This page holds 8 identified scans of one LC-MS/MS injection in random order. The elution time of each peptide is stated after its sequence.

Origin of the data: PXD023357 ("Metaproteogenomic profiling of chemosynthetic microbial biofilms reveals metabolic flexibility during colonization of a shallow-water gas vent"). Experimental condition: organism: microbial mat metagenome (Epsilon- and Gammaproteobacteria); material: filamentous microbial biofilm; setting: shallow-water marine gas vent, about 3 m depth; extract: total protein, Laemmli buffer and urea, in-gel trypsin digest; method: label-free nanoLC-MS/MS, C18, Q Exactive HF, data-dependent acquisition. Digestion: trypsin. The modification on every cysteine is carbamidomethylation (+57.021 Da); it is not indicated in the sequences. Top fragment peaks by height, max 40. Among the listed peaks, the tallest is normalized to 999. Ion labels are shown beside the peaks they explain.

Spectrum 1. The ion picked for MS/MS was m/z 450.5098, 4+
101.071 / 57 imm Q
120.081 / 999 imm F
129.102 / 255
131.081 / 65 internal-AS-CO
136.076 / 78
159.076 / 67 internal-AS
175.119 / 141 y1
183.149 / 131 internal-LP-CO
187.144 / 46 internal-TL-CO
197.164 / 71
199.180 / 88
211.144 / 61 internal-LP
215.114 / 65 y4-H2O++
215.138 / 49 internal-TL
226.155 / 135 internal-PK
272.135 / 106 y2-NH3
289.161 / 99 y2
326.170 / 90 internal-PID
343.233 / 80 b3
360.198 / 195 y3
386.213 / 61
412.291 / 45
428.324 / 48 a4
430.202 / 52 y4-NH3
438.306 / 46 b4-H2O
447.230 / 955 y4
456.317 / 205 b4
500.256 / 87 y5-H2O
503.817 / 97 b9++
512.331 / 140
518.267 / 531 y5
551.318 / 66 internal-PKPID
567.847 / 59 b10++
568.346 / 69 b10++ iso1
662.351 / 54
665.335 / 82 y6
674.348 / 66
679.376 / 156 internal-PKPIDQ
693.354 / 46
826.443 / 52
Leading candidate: KTLLPKPIDQFASANR [99%]
Recorded at 99.9 min

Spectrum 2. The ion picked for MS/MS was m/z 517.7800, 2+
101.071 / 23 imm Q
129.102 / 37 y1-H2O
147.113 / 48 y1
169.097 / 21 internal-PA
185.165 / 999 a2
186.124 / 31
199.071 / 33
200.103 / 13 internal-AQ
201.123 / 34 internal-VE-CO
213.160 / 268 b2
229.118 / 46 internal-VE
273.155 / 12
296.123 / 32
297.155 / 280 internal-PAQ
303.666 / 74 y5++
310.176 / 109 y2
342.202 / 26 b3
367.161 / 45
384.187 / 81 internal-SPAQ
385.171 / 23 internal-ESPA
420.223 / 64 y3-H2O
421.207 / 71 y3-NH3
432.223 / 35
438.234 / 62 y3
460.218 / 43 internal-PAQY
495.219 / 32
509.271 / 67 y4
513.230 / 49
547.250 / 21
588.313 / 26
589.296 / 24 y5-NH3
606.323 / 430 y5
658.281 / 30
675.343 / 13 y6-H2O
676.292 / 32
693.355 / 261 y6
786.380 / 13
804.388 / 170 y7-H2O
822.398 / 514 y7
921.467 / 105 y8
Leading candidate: LVESPAQYK [99%]
Recorded at 50.7 min

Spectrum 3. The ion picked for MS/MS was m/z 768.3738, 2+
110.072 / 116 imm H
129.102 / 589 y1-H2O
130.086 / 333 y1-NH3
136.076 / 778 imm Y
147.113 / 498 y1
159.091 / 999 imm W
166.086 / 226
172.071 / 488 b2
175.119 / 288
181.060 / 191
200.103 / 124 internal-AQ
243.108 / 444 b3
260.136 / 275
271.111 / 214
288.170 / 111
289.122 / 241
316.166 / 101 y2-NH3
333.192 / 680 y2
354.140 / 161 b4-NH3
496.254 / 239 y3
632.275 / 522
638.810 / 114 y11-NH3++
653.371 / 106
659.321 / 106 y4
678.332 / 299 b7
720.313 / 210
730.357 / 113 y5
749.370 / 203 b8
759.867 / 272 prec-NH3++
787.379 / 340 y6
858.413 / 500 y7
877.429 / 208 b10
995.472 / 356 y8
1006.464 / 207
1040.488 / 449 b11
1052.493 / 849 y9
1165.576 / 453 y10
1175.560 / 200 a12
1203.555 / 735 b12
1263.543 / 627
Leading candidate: GNAQLGHAGAYYWK [99%]
Recorded at 73.2 min

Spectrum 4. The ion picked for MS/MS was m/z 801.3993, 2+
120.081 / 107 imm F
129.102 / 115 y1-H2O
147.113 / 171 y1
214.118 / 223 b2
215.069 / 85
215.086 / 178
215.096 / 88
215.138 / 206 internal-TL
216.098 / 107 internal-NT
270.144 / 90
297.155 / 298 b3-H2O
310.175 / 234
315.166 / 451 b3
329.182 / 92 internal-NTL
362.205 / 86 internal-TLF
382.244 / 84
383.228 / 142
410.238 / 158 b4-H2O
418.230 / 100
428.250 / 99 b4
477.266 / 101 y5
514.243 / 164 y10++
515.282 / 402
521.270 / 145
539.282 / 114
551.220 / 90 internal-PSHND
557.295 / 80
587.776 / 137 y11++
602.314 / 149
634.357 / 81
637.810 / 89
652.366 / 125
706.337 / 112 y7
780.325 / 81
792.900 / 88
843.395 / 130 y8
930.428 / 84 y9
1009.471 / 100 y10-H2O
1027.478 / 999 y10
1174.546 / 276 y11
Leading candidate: VNTLFPSHNDGTATK [99%]
Recorded at 58.8 min

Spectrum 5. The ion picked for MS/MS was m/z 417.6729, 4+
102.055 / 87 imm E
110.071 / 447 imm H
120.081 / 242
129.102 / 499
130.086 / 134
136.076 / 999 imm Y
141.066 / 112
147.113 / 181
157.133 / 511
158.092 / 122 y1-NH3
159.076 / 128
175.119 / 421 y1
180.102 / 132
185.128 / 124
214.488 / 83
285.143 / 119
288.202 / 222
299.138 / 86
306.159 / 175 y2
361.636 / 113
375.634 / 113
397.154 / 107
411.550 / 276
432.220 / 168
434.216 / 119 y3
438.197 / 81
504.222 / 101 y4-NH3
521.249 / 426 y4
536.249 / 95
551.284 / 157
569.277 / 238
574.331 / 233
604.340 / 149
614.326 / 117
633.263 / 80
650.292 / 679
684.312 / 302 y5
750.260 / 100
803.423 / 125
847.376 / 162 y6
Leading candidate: AGECHEHYYSQMR [99%]
Recorded at 38.4 min

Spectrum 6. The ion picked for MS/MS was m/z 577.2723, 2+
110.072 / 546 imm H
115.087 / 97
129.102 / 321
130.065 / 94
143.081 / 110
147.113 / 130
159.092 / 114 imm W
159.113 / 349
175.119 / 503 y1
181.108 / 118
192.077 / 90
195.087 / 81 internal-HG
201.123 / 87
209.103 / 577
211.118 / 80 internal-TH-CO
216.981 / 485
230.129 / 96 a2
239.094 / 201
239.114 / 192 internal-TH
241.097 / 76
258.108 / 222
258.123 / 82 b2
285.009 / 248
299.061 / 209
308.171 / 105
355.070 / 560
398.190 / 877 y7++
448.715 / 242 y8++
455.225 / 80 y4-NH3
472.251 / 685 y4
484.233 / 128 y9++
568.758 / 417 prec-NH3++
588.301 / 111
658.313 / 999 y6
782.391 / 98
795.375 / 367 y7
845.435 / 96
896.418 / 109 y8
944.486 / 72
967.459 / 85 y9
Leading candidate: WATHGEPAER [99%]
Recorded at 37.3 min

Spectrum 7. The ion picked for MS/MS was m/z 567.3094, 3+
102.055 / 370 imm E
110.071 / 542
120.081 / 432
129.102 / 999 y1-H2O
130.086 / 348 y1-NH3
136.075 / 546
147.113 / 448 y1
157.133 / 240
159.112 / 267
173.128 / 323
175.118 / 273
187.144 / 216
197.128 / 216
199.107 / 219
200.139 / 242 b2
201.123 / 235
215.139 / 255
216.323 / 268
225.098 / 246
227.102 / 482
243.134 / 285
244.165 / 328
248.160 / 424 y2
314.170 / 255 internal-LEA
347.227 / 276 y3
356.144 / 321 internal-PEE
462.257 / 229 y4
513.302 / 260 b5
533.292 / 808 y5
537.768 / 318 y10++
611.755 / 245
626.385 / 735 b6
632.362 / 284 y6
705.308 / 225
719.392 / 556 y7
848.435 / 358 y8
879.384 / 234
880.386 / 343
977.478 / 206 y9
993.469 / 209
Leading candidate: AKLEALPEESVADVTK [99%]
Recorded at 93.7 min

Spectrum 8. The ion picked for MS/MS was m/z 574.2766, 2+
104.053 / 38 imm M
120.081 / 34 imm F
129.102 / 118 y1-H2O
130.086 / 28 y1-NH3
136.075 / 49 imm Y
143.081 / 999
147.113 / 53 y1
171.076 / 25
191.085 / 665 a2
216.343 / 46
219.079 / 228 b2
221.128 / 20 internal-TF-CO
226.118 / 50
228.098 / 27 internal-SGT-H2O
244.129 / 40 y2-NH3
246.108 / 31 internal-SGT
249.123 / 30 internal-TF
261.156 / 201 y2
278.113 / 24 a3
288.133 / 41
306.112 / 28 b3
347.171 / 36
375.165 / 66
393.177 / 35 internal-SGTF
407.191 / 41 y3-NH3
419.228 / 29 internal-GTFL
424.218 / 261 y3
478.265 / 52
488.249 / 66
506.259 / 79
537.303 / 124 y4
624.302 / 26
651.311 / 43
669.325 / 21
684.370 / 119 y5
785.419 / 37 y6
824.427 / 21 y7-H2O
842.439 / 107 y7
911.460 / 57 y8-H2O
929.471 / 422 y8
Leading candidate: SMSGTFLYNK [99%]
Recorded at 80.1 min